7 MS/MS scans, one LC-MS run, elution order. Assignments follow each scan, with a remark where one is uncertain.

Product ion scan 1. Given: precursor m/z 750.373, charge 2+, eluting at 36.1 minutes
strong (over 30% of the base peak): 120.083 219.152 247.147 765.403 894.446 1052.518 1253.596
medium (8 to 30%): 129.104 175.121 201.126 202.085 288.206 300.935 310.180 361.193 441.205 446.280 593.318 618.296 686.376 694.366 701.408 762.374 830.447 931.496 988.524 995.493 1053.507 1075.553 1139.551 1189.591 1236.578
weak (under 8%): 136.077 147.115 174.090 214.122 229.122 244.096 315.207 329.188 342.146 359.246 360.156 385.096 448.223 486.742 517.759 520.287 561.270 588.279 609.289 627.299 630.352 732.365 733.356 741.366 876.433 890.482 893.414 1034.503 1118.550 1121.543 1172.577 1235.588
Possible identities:
1. FVNSGTEATM[Oxidation]SALR (confidence 99%)
Cleavages seen: 12 of 13; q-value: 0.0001
Interpreted peaks: 120.083 is imm. F; 174.090 is int NS-28; 175.121 is y1; 202.085 is int NS; 214.122 is int VN; 219.152 is a2; 247.147 is b2; 288.206 is y2; 359.246 is y3; 360.156 is int NSGT; 361.193 is b3; 446.280 is y4; 448.223 is b4; 517.759 is y10-18^2; 561.270 is y11-18^2; 588.279 is b6-18; 593.318 is y5; 618.296 is y12-18^2; 627.299 is y12^2; 694.366 is y6; 701.408 is y7-64; 741.366 is precursor-18^2; 765.403 is y7; 830.447 is y8-64; 876.433 is y8-18; 894.446 is y8; 931.496 is y9-64; 988.524 is y10-64; 995.493 is y9; 1034.503 is y10-18; 1052.518 is y10; 1075.553 is y11-64; 1121.543 is y11-18; 1139.551 is y11; 1189.591 is y12-64; 1235.588 is y12-18; 1236.578 is y12-17; 1253.596 is y12

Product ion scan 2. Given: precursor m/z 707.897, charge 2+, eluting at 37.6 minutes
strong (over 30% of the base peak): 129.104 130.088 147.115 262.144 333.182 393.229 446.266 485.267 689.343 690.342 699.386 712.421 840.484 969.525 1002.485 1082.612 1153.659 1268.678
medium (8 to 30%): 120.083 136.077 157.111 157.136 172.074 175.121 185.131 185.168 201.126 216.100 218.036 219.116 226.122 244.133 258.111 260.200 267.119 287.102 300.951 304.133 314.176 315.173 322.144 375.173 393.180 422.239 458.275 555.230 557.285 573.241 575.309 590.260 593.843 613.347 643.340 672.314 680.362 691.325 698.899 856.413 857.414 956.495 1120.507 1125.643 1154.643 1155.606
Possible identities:
1. RAGINTVQELADK (confidence 99%)
Cleavages seen: 7 of 12; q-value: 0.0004
Interpreted peaks: 129.104 is y1-18; 130.088 is y1-17; 147.115 is y1; 157.136 is int LA-28; 185.131 is int LA; 201.126 is int TV; 216.100 is int NT; 244.133 is y2-18; 258.111 is int QE; 262.144 is y2; 314.176 is int ELA; 315.173 is y3-18; 333.182 is y3; 446.266 is y4; 485.267 is b9^2; 575.309 is y5; 613.347 is b6; 699.386 is precursor-17^2; 712.421 is b7; 840.484 is b8; 969.525 is b9; 1082.612 is b10; 1153.659 is b11; 1268.678 is b12

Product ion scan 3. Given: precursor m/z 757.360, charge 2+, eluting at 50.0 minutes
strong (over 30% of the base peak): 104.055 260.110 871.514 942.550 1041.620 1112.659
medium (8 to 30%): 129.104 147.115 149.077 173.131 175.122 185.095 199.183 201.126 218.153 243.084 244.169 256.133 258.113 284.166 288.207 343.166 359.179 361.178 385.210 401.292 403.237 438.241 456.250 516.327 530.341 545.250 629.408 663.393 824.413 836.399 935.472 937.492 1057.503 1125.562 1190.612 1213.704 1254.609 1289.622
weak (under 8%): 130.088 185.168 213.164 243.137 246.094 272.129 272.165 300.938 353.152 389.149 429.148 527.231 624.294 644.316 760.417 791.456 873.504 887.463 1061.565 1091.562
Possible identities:
1. MQEGMLSLM[Oxidation]QMAK (confidence 60%)
2. MQEGMLSLMQM[Oxidation]AK (confidence 40%)
Too few site-determining ions to place the modification firmly.
Interpreted peaks, taking the likeliest candidate: 104.055 is imm. M; 129.104 is y1-18; 130.088 is y1-17; 147.115 is y1; 201.126 is y2-17; 218.153 is y2; 243.084 is b2-17; 260.110 is b2; 429.148 is b4-17; 624.294 is y5; 760.417 is y7-64; 824.413 is y7; 873.504 is y8-64; 937.492 is y8; 1061.565 is y10-64; 1125.562 is y10; 1190.612 is y11-64; 1254.609 is y11
Probably co-isolated: LSTTAVANQVELIR, charge 2, m/z 757.94; its peaks: 175.122 is y1; 288.207 is y2; 401.292 is y3; 530.341 is y4; 629.408 is y5; 871.514 is y7; 942.550 is y8; 1041.620 is y9; 1112.659 is y10; 1213.704 is y11

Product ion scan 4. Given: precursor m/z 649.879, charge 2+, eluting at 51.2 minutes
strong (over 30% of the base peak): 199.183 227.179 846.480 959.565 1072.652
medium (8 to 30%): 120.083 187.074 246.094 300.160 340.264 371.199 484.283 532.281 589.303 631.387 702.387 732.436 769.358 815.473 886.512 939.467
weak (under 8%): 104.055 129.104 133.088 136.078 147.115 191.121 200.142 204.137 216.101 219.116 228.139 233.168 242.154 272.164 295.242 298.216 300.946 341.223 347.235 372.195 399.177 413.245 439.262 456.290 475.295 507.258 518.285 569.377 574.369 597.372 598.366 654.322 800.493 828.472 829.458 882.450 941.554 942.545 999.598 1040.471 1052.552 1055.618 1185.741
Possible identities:
1. GELIAIIGPSGSGK (confidence 99%)
Cleavages seen: 9 of 13; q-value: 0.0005
Interpreted peaks: 129.104 is y1-18; 147.115 is y1; 187.074 is b2; 204.137 is y2; 272.164 is a3; 298.216 is int LIA; 300.160 is b3; 413.245 is b4; 456.290 is a5; 484.283 is b5; 532.281 is y6; 569.377 is a6; 589.303 is y7; 597.372 is b6; 702.387 is y8; 815.473 is y9; 886.512 is y10; 999.598 is y11
Probably co-isolated: ILIINTGVQSIK, charge 2, m/z 649.92; its peaks: 227.179 is b2; 340.264 is b3; 347.235 is y3; 475.295 is y4; 631.387 is y6; 732.436 is y7; 846.480 is y8; 959.565 is y9; 1072.652 is y10; 1185.741 is y11

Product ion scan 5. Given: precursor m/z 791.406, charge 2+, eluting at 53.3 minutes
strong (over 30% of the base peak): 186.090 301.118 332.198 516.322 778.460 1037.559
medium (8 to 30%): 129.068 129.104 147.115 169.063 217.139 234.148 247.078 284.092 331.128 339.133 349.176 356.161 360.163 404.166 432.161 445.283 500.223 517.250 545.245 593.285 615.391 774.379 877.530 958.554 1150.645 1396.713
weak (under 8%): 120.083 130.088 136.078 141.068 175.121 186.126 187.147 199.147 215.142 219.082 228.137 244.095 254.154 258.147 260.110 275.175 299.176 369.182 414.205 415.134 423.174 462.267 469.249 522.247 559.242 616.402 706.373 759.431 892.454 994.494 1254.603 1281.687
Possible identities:
1. GQDMIC[Carbamidomethyl]VYVAIGQK (confidence 99%)
Cleavages seen: 12 of 13; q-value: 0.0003
Interpreted peaks: 129.104 is y1-18; 130.088 is y1-17; 136.078 is imm. Y; 147.115 is y1; 169.063 is b2-17; 186.090 is b2; 219.082 is int DM-28; 244.095 is int QD; 247.078 is int DM; 258.147 is y2-17; 260.110 is int C[Carbamidomethyl]V; 275.175 is y2; 284.092 is b3-17; 299.176 is int IGQ; 301.118 is b3; 332.198 is y3; 360.163 is int DMI; 404.166 is a4; 415.134 is b4-17; 423.174 is int C[Carbamidomethyl]VY; 432.161 is b4; 445.283 is y4; 516.322 is y5; 517.250 is a5; 522.247 is int C[Carbamidomethyl]VYV; 545.245 is b5; 615.391 is y6; 778.460 is y7; 877.530 is y8; 1037.559 is y9; 1150.645 is y10; 1281.687 is y11; 1396.713 is y12

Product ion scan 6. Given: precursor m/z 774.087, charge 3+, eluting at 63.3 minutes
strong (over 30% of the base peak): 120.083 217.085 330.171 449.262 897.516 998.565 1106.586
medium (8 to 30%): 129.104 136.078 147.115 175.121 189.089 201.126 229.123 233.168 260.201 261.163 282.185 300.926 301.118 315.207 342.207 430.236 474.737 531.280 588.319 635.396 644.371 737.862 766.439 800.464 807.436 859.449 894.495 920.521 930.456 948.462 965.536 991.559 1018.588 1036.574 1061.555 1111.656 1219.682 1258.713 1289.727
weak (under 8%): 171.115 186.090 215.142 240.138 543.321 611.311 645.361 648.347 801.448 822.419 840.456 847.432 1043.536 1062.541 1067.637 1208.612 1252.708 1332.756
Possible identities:
1. VSIVGSGMVSNPGVAAQMFTVLR (confidence 90%)
2. EKM[Oxidation]PEAVFIFLTPPNLSELK at M+1 (confidence 5%)
The fragments do not clearly separate these candidates.
Cleavages seen: 8 of 22; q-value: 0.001
Interpreted peaks, taking the likeliest candidate: 120.083 is imm. F; 175.121 is y1; 282.185 is b3-18; 543.321 is b6; 588.319 is y11-17^2; 635.396 is y5; 645.361 is y12^2; 766.439 is y6; 894.495 is y7; 965.536 is y8; 1036.574 is y9; 1289.727 is y12
Probably co-isolated: SELLDALYTLDPAK, charge 2, m/z 774.93; its peaks: 147.115 is y1; 217.085 is b2; 315.207 is y3; 330.171 is b3; 430.236 is y4; 644.371 is y6; 807.436 is y7; 920.521 is y8; 991.559 is y9; 1106.586 is y10; 1219.682 is y11; 1332.756 is y12

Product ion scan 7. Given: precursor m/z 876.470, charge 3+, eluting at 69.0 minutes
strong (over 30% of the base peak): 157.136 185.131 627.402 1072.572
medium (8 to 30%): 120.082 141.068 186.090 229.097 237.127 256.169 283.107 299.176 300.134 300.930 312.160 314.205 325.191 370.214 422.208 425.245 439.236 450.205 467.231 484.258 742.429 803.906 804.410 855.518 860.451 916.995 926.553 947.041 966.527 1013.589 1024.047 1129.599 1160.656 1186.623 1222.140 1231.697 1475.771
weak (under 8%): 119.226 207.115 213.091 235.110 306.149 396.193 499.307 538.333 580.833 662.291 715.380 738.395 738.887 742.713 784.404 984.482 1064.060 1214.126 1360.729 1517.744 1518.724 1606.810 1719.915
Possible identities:
1. ALANNPDVLLMDEAFSALDPLNRK (confidence 99%)
Cleavages seen: 18 of 23; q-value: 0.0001
Interpreted peaks: 120.082 is imm. F; 157.136 is a2; 185.131 is b2; 186.090 is int AN; 207.115 is int FS-28; 213.091 is int PD; 229.097 is int NN; 235.110 is int FS; 256.169 is b3; 299.176 is int LAN; 300.134 is int ANN; 306.149 is int AFS; 312.160 is int PDV; 314.205 is y5^2; 325.191 is int PLN; 370.214 is b4; 425.245 is int PDVL; 467.231 is b5-17; 484.258 is b5; 538.333 is int PDVLL; 580.833 is y10^2; 627.402 is y5; 738.395 is y13^2; 742.429 is y6; 803.906 is y14^2; 804.410 is y14^2 isotope; 855.518 is y7; 860.451 is y15^2; 916.995 is y16^2; 926.553 is y8; 966.527 is y17^2; 1013.589 is y9; 1024.047 is y18^2; 1064.060 is y19-17^2; 1072.572 is y19^2; 1129.599 is y20^2; 1160.656 is y10; 1186.623 is y21^2; 1222.140 is y22^2; 1231.697 is y11; 1360.729 is y12; 1475.771 is y13; 1606.810 is y14

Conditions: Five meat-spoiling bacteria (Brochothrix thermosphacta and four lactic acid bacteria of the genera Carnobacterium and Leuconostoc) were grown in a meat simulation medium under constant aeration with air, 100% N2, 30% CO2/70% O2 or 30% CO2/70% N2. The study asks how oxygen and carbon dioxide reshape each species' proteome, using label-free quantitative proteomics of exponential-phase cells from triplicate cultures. Digestion protease: trypsin. Instrument: Q Exactive HF-X; fragmentation: HCD.